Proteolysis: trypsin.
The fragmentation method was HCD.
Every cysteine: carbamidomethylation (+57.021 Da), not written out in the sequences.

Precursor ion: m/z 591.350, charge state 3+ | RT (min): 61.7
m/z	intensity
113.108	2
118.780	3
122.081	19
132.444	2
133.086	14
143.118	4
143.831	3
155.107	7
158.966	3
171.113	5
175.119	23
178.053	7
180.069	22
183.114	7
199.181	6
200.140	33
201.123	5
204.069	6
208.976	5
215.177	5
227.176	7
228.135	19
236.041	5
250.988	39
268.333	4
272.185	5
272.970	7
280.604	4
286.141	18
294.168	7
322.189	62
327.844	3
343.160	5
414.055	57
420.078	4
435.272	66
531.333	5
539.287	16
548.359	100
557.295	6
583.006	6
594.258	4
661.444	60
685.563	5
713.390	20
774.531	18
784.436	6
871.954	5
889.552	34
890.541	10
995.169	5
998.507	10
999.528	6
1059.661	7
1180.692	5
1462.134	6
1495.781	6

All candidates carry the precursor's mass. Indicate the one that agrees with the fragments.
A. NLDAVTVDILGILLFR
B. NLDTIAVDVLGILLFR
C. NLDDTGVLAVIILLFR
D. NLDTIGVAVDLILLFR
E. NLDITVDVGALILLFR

D, which is NLDTIGVAVDLILLFR. Tally of matched b and y ions: 9 for A, 8 for B, 9 for C, 13 for D and 10 for E.

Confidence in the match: 0.99
Annotation: 143.118: internal-IG-28; 171.113: internal-IG; 175.119: y1; 199.181: internal-LI-28; 200.140: a2; 227.176: internal-LI; 228.135: b2; 286.141: internal-AVD; 322.189: y2; 343.160: b3; 435.272: y3; 531.333: y4-17; 539.287: b5-18; 548.359: y4; 557.295: b5; 661.444: y5; 713.390: b7; 774.531: y6; 889.552: y7; 998.507: b10; 1059.661: y9